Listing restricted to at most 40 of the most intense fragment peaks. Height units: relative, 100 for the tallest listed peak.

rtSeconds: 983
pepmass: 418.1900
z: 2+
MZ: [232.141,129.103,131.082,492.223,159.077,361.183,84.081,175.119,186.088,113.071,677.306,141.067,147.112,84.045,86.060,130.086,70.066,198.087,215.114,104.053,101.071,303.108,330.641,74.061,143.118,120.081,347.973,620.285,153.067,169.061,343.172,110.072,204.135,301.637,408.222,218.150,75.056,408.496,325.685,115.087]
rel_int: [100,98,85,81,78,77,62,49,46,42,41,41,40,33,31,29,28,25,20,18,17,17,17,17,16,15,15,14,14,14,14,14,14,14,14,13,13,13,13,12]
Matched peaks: 175.12 y1+, 232.14 y2+, 361.18 y3+, 492.22 y4+, 620.29 y5+, 677.31 y6+, 159.08 b2+, 215.11 y2-NH3+, 343.17 y3-H2O+, 301.64 y5-H2O++, 330.64 y6-NH3++, 141.07 b2-H2O+, 198.09 b3-H2O+, 131.08 a2+, 186.09 int. GQ, 74.06 Imm-T, 84.05 Imm-E-H2O, 101.07 Imm-Q, 104.05 Imm-M
Top candidate: GTGQMEGR (prob. 99%)
Modified residues: none
Chemical formula: C31H54N12O13S
Monoisotopic mass: 834.3654 Da
Precursor error: +0.1 ppm
Bond coverage: 6 of 7
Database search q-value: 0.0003
Protein match: Ras GTPase-activating protein-binding protein 2 (G3bp2, P97379)
Organism: Mus musculus
Neutral mass: 834.365 Da

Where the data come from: The sample under study is from Mus musculus. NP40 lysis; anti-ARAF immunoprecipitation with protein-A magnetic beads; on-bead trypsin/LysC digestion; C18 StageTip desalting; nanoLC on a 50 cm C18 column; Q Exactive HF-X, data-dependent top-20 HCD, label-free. Proteins were cut into peptides with trypsin. Spectra from Q Exactive HF-X, fragmentation method HCD.